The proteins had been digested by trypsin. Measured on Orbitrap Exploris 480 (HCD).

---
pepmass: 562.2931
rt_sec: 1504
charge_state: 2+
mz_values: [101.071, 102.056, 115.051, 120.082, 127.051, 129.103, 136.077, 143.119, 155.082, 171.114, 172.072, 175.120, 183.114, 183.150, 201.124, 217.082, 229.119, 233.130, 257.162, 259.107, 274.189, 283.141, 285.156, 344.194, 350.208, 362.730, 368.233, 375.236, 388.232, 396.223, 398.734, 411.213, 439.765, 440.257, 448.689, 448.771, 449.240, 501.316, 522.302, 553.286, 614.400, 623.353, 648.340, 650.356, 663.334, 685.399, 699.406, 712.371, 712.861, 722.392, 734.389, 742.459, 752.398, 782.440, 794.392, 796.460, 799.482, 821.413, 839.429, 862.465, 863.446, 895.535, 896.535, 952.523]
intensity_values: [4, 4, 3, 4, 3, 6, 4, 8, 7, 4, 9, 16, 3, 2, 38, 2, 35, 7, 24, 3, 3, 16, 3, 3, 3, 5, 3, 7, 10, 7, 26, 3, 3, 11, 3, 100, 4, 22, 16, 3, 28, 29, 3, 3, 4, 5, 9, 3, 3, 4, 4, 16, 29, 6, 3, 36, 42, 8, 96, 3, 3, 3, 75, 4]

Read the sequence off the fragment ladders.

The uncharged mass of the precursor at m/z 562.2931 (2+) is 1122.572 Da.

y fragments, read from the C-terminus, starting with one water and one proton (19.018):
y1 175.120: +156.102 = R
y2 274.189: +99.069 = V
y3 375.236: +101.047 = T
y4 522.302: +147.066 = F
y5 623.353: +101.051 = T
y6 752.398: +129.045 = E
y7 839.429: +87.031 = S
Gap from the last y ion to MH+: 284.15 = a gap, perhaps Q + R

Series: b; read from: N-terminus; start: a proton (1.007):
b? 115.051: +114.044 = maybe N, or G + G
b? 172.072: +57.021 = G
b? 285.156: +113.084 = L/I

What the steps support is <gap 114.044>GLSETFTVR; they leave the rest open. I and L are not distinguished.

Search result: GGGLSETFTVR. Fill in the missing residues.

Gap 114.044 -> GG (114.043)
The whole peptide comes to 1122.567 Da, against 1122.572 measured.

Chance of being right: 0.99
What each peak is:
m/z 839.43: y7
m/z 623.35: y5
m/z 752.40: y6
m/z 257.16: y2-NH3
m/z 522.30: y4
m/z 175.12: y1
m/z 172.07: b3
m/z 821.41: y7-H2O
m/z 375.24: y3
m/z 102.06: imm(E)
m/z 734.39: y6-H2O
m/z 120.08: imm(F)
m/z 449.24: int. TFTV
m/z 274.19: y2
m/z 411.21: y7-H2O++
m/z 285.16: b4
m/z 553.29: p-H2O++
m/z 115.05: b2